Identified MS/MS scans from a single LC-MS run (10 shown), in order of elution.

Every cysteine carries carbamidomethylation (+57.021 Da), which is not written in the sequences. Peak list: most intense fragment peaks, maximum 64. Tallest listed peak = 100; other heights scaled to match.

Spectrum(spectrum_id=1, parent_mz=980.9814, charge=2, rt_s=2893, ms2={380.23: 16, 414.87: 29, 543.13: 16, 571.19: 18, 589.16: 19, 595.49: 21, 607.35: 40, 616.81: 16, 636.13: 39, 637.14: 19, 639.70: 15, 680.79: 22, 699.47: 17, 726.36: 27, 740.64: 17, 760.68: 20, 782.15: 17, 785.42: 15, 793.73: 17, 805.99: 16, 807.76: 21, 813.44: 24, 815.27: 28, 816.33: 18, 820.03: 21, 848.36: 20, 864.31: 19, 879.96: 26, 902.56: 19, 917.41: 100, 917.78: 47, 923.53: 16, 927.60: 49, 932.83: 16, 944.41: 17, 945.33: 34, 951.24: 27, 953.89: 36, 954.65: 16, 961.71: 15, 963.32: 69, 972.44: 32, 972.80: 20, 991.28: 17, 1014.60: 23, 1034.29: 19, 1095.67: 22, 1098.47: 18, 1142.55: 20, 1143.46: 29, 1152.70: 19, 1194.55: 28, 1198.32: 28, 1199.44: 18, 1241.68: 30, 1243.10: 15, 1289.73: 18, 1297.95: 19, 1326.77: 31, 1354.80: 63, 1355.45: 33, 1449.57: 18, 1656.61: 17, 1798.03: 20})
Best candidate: RGNNEGGIESQVIGSSASAK, probability 99%
Protein match: Peptidase C1A papain C-terminal domain-containing protein (AB1Y20_006250, A0AB34J3G5) | Species: Prymnesium parvum | Order not shown by the fragments: R1-N4, E5-E9, G14-S16, A17-K20
Interpreted peaks:
607.35,y7
760.68,y16^2+
793.73,b16^2+
927.60,b9
972.44,precursor-H2O^2+
1014.60,b10
1142.55,b11
1241.68,b12
1326.77,a13
1354.80,b13
1798.03,b19-NH3

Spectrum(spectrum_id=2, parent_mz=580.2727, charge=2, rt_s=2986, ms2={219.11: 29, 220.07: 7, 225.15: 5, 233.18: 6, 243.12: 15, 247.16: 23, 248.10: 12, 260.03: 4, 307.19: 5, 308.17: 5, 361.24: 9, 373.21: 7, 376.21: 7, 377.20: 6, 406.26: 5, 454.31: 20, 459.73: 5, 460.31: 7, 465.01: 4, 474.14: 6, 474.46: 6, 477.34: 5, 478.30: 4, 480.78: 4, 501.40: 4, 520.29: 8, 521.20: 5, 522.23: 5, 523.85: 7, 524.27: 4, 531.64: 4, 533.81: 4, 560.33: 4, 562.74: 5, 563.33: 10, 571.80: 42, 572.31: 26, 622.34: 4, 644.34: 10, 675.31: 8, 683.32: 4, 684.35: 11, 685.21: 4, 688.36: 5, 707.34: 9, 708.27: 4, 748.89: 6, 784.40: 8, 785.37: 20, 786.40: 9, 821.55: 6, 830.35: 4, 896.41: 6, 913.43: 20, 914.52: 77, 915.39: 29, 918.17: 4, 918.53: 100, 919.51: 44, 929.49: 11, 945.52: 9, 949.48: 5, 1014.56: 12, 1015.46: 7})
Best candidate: FVETYNVCK, probability 99%
Protein match: EF-hand domain-containing protein (AB1Y20_008507, A0AB34ITA6) | Species: Prymnesium parvum | Order not shown by the fragments: F1-V2, C8-K9
Interpreted peaks:
219.11,a2
247.16,b2
307.19,y2
376.21,b3
406.26,y3
477.34,b4
520.29,y4
622.34,b5-H2O
683.32,y5
784.40,y6
896.41,y7-NH3
913.43,y7

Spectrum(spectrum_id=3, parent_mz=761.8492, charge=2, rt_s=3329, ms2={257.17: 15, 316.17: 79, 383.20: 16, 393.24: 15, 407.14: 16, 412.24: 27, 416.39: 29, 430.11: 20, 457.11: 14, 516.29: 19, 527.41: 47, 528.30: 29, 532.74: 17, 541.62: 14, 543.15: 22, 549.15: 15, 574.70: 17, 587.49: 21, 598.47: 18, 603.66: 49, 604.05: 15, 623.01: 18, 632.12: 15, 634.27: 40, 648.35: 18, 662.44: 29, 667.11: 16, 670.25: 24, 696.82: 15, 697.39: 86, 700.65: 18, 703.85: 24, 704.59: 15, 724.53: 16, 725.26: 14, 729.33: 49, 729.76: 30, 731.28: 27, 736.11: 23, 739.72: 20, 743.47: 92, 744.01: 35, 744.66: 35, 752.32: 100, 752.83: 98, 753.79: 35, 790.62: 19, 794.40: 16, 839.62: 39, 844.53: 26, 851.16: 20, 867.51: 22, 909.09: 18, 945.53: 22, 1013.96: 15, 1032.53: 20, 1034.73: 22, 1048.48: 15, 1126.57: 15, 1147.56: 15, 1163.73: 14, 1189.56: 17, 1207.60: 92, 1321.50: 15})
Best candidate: IETSFTDGEARPAE, probability 90%
Protein match: EngB-type G domain-containing protein (AB1Y20_003872, A0AB34J897) | Species: Prymnesium parvum | Order not shown by the fragments: I1-F5, G8-E9, A10-R11, P12-E14
Interpreted peaks:
316.17,y3 or a3
543.15,y5
729.33,y7
752.83,precursor-H2O^2+
794.40,b7
844.53,y8
945.53,y9
1189.56,b11-H2O
1207.60,b11

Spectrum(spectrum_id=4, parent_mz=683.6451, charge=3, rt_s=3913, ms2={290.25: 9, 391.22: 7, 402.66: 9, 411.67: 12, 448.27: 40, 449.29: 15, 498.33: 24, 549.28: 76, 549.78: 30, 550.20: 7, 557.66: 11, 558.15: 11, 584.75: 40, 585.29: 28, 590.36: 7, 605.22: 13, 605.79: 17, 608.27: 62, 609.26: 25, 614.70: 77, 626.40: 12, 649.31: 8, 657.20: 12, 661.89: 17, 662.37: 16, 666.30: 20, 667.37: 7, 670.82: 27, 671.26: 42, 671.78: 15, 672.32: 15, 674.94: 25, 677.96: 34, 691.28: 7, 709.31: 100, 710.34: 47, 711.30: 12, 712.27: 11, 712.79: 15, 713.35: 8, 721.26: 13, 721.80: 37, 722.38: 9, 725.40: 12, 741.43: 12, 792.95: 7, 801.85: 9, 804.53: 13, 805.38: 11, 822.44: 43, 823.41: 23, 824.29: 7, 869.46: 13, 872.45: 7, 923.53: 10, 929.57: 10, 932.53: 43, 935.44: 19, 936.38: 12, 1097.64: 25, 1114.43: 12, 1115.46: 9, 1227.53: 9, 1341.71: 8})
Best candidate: SVAYHPDESQLLTCGTDR, probability 90%
Protein match: Cilia- and flagella-associated protein 52 (AB1Y20_020714, A0AB34JYV6) | Species: Prymnesium parvum | Order not shown by the fragments: S1-Q10, D17-R18
Interpreted peaks:
290.25,y2
391.22,y3
448.27,y4
449.29,y4 13C
557.66,b10^2+
590.36,y5-H2O
608.27,y5
609.26,y5 13C
614.70,b11^2+
661.89,b12-H2O^2+
671.26,b12^2+
677.96,precursor-H2O^3+
691.28,y6-H2O
709.31,y6
710.34,y6 13C
721.80,b13^2+
801.85,b14^2+
822.44,y7
823.41,y7 13C
935.44,y8
936.38,y8 13C
1114.43,b10
1115.46,b10 13C
1227.53,b11

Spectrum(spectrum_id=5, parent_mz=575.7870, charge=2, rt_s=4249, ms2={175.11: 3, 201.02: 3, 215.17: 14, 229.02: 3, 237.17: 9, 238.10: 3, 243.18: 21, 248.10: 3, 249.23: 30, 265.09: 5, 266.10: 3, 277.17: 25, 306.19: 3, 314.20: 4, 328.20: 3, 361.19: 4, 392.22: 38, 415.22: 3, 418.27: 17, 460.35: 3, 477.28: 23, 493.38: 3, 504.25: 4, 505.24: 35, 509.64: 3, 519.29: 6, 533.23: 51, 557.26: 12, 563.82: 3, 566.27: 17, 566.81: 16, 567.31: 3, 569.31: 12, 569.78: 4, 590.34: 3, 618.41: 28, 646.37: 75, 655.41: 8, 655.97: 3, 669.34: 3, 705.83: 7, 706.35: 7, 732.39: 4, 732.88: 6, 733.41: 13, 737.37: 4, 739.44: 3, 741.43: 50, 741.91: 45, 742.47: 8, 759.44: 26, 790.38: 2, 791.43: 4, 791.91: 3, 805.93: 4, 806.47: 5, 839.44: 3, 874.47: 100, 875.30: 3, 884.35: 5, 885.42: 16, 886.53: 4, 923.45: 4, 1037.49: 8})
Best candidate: IYDIIDGGER, probability 99%
Protein match: Protein SEC13 homolog (AB1Y20_009814, A0AB34K352) | Species: Prymnesium parvum | Order not shown by the fragments: G8-E9
Interpreted peaks:
175.11,y1
249.23,a2
277.17,b2
361.19,y3
392.22,b3
418.27,y4
477.28,a4
505.24,b4
519.29,y9^2+
533.23,y5
566.81,precursor-H2O^2+
618.41,b5
646.37,y6
733.41,b6
759.44,y7
790.38,b7
874.47,y8
875.30,y8 13C
1037.49,y9

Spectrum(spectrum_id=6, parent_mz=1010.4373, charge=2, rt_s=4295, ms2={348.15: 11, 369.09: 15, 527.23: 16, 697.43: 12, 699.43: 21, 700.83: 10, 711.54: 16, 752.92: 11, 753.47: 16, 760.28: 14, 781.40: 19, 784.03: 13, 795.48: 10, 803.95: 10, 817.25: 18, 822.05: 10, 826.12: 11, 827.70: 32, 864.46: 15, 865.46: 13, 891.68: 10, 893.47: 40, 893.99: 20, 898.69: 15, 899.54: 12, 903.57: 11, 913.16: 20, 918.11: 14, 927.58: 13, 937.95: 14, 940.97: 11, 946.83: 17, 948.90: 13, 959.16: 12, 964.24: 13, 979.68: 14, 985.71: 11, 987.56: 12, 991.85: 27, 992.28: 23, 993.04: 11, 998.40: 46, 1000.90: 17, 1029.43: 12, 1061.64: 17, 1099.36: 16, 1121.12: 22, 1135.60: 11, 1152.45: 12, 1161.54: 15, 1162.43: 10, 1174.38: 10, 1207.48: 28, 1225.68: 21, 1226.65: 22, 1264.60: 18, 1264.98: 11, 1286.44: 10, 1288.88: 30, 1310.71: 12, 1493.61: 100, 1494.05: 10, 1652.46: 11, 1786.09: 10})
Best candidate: LDANLPCDGAECEVETAR, probability 90%
Protein match: Uncharacterized protein (AB1Y20_012422, A0AB34IIQ1) | Species: Prymnesium parvum | Order not shown by the fragments: L1-N4, P6-E11, C12-R18
Interpreted peaks:
527.23,b5
803.95,y14^2+
864.46,y7
1493.61,y13

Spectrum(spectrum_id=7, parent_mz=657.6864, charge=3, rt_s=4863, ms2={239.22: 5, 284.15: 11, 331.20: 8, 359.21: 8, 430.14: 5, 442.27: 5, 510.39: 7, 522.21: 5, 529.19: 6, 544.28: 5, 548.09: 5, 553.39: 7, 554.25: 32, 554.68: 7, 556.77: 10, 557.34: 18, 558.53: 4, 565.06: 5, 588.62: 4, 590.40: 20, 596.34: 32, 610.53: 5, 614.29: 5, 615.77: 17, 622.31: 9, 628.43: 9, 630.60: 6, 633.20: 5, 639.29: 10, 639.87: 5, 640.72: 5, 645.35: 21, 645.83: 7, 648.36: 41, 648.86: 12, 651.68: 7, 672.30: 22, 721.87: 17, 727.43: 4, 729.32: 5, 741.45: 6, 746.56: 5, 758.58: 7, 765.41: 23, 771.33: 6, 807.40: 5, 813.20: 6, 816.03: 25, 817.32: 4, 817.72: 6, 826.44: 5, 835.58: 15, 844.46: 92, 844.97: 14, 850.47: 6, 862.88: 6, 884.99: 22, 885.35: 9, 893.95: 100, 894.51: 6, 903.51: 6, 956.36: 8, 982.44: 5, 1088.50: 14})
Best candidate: ALVGTSVLTQQHELSM[+15.9949]LK, probability 90%
Protein match: F-actin-capping protein subunit alpha (AB1Y20_008892, A0AB34K013) | Species: Prymnesium parvum | Order not shown by the fragments: A1-L2, T9-K18
Interpreted peaks:
284.15,b3
442.27,b5
529.19,b6
556.77,y9-NH3^2+ or y9-H2O^2+
590.40,y5-NH3 or y16-H2O^3+
596.34,y16^3+
615.77,y10^2+
628.43,b7
672.30,y11^2+
721.87,y12^2+
741.45,b8
765.41,y13^2+
816.03,y14^2+
835.58,y15-H2O^2+
844.46,y15^2+
884.99,y16-H2O^2+
893.95,y16^2+

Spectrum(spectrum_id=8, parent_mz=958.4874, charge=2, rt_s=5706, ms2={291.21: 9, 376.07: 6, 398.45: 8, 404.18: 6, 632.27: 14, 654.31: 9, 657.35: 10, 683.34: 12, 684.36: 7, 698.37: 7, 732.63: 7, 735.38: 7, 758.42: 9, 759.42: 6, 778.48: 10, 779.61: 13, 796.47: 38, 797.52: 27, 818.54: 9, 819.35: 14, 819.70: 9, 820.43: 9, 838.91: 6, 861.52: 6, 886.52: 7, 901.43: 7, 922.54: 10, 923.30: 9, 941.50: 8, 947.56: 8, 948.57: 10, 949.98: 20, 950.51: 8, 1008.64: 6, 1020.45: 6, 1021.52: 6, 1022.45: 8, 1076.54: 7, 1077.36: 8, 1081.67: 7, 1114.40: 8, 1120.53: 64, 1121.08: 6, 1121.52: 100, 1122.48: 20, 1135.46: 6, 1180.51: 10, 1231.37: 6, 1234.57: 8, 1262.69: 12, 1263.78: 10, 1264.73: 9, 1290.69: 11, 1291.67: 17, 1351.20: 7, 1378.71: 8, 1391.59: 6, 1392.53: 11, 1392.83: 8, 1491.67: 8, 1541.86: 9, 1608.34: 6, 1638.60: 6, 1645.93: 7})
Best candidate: LAGAIVTGLPADDFEAAER, probability 90%
Protein match: Probable acetate kinase (AB1Y20_007678, A0AB34IZK5) | Species: Prymnesium parvum | Order not shown by the fragments: L1-V6, P10-A16, A17-R19
Interpreted peaks:
398.45,a5
683.34,b8
684.36,b8 13C
778.48,b9-H2O
796.47,b9
819.35,y7-H2O
947.56,b11-NH3
1120.53,y10
1290.69,y12
1391.59,y13
1541.86,b16

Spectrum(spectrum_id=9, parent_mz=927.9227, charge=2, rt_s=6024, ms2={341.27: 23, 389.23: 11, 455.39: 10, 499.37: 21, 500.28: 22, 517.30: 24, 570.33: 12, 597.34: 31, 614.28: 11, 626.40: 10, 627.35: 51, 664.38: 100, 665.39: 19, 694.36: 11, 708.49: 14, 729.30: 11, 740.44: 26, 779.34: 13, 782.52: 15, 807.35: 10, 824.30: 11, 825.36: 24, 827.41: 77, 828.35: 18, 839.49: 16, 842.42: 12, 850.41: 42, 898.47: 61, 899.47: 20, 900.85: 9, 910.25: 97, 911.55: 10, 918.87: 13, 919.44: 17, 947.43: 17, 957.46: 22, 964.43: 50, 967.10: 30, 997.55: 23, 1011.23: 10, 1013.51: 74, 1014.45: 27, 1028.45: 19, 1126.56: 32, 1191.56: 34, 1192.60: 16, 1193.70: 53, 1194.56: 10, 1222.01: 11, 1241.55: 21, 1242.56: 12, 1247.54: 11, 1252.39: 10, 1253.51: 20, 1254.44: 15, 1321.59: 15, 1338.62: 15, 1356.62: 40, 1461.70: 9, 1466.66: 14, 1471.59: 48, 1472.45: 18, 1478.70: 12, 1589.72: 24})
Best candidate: VGNLDDDLDAYFQQGGK, probability 99%
Protein match: RRM domain-containing protein (AB1Y20_001944, A0AB34JA90) | Species: Prymnesium parvum | Order not shown by the fragments: V1-L4, Q14-K17
Interpreted peaks:
389.23,y4
499.37,b5
500.28,y5-NH3
517.30,y5
597.34,b6-NH3
614.28,b6
664.38,y6
665.39,y6 13C
729.30,b7
824.30,b8-H2O
825.36,b8-NH3
827.41,y7
828.35,y7 13C
842.42,b8
898.47,y8
899.47,y8 13C
918.87,precursor-H2O^2+
957.46,b9
1013.51,y9
1014.45,y9 13C
1028.45,b10
1126.56,y10
1191.56,b11
1192.60,b11 13C
1241.55,y11
1242.56,y11 13C
1321.59,b12-NH3
1338.62,b12
1356.62,y12
1466.66,b13
1471.59,y13
1472.45,y13 13C

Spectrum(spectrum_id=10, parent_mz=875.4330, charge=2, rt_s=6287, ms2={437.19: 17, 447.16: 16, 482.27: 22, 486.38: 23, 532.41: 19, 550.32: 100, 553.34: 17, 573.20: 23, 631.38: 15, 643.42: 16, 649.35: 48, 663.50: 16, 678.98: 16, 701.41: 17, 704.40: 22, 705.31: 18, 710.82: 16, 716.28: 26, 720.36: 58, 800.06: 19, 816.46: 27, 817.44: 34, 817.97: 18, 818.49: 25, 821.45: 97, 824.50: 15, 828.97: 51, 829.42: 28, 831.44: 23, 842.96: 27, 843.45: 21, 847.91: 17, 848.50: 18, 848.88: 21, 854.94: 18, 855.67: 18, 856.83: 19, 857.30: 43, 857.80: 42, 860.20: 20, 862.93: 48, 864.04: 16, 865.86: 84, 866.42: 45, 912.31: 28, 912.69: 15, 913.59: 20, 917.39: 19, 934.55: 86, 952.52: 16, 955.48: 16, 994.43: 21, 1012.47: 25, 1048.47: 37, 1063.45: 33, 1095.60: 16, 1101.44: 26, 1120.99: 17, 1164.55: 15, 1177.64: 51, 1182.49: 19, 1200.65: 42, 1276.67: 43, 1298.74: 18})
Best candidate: LSDGTVNELTAVLM[+15.9949]DR, probability 99%
Protein match: Sec16 Sec23-binding domain-containing protein (AB1Y20_015394, A0AB34K0E0) | Species: Prymnesium parvum | Order not shown by the fragments: L1-T5, M14-R16
Interpreted peaks:
437.19,y3
550.32,y4
573.20,b6
631.38,y5-H2O
649.35,y5
720.36,y6
816.46,b8
821.45,y7
866.42,precursor-H2O^2+
934.55,y8
1012.47,b10-H2O
1063.45,y9
1101.44,b11
1177.64,y10
1200.65,b12
1276.67,y11

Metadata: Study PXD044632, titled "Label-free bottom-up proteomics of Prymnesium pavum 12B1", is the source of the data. Sample organism: Prymnesium parvum. Sample details: strain: 12B1; material: lyophilized cell pellet; extract: tryptic peptides (urea/SDS lysate). Protease used: trypsin. Precursors were fragmented using CID; instrument: Orbitrap Fusion. The fragment scans are low resolution (about ±0.5 m/z).